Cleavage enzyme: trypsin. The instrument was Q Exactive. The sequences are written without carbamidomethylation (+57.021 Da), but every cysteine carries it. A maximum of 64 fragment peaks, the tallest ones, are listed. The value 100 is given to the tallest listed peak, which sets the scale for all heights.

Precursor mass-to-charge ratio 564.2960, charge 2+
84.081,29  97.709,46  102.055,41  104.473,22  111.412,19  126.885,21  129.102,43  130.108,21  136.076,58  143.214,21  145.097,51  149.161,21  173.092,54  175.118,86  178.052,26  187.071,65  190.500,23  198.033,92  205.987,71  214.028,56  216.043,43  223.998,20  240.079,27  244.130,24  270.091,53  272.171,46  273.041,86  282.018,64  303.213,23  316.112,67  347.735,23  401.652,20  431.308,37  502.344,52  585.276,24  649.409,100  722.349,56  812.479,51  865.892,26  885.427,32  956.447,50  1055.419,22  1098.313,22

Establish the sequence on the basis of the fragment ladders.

Charge 2+ and m/z 564.2960 put the neutral mass of the precursor at 1126.577 Da.

y ladder (C-terminus first), start = water + proton (19.018):
y1 175.118: +156.100 = R
y2 303.213: +128.095 = K
y3 431.308: +128.095 = K
y4 502.344: +71.036 = A
y5 649.409: +147.065 = F
y6 812.479: +163.070 = Y
From the final y ion to the full peptide (MH+): 315.11 = perhaps E + W (order unknown)

With a proton (1.007) as the starting point, the b ladder from the N-terminus reads:
b? 187.071: +186.064 = perhaps W, or A + D, or E + G (order unknown)
b? 316.112: +129.041 = E

Partial sequence: <186.064>EYFAKKR.

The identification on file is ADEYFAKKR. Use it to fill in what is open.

186.064 Da is AD, whose residues add up to 186.064.
Whole peptide: calculated 1126.577 Da, measured 1126.577.

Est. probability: 99%
Interpreted peaks:
mz,ion
84.081,imm(K-NH3)
102.055,imm(E)
136.076,imm(Y)
175.118,y1
187.071,b2
303.213,y2
316.112,b3
431.308,y3
502.344,y4
649.409,y5
812.479,y6